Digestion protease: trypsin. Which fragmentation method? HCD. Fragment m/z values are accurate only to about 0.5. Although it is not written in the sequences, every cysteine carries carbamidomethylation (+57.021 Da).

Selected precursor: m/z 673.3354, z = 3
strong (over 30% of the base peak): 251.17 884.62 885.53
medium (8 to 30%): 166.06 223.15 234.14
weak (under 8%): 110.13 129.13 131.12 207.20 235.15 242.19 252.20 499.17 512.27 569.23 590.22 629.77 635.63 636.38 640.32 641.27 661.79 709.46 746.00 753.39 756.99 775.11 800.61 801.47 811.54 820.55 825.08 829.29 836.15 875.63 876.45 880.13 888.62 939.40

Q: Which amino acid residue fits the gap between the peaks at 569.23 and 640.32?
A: The residue matching the gap of 71.09 is alanine (A), residue mass 71.04.

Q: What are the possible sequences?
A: LHPASGADSKDWLAGPHMK
Confidence: 0.99
Other contenders: none

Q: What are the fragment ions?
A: y4 512.27, y5 569.23, y6 640.32, y7 753.39, y8 939.40, y15(2+) 800.61, y17(2+) 884.62, b2 251.17, b2-17 234.14, a2 223.15, imm(H) 110.13, y6 iso1 641.27

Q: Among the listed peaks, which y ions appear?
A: y4, y5, y6, y7, y8, y15 and y17.

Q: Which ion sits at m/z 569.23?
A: The peak at m/z 569.23 is y5: the last 5 residues (GPHMK), charge 1+.

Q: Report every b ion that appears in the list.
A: b2.

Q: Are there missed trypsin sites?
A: 1 altogether: after K10.